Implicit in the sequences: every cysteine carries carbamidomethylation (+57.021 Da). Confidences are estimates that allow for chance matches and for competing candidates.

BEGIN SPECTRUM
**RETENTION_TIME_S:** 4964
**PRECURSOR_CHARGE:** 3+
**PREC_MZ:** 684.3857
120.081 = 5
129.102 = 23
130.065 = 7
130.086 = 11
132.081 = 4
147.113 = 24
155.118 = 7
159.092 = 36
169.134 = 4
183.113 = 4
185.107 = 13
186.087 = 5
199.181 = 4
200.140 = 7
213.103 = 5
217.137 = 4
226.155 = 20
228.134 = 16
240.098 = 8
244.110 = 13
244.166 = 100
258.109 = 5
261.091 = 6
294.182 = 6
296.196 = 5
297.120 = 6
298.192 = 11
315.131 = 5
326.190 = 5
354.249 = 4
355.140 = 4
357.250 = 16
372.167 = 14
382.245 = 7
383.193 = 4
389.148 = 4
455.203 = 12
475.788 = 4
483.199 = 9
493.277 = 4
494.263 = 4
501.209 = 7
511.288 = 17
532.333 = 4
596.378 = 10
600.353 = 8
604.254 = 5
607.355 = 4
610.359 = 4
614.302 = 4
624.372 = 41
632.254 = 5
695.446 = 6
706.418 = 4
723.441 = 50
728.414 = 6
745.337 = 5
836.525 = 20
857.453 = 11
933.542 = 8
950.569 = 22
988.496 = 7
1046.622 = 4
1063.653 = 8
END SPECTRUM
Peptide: (+26.02)-KAGVEIVLNLMEQGWIPK
Reliability: 35%
Measured neutral mass: 2050.135 Da
Marked peaks: 129.102 (y1-18), 130.086 (y1-17), 147.113 (y1), 155.118 (b1), 159.092 (imm W), 183.113 (b4-17(2+)), 186.087 (QG internal), 200.140 (LN-28 internal), 226.155 (b2), 228.134 (LN internal), 240.098 (EQ-18 internal), 244.110 (GW internal), 244.166 (y2), 258.109 (EQ internal), 261.091 (ME internal), 297.120 (EQG-18 internal), 315.131 (EQG internal), 354.249 (a4), 357.250 (y3), 372.167 (QGW internal), 382.245 (b4), 389.148 (MEQ internal), 475.788 (b9(2+)), 493.277 (b5-18), 494.263 (b5-17), 501.209 (EQGW internal), 511.288 (b5), 532.333 (b10(2+)), 596.378 (a6), 600.353 (y5), 624.372 (b6), 695.446 (a7), 706.418 (b7-17), 723.441 (b7), 728.414 (y6), 836.525 (b8), 857.453 (y7), 933.542 (b9-17), 950.569 (b9), 988.496 (y8), 1046.622 (b10-17), 1063.653 (b10)

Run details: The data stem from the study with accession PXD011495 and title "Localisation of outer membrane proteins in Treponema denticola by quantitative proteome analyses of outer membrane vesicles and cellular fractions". The biological material was derived from Treponema denticola ATCC 35405. The sample: strain: ATCC 35405. Peptides were generated by digestion with trypsin. Instrument: Q Exactive, HCD.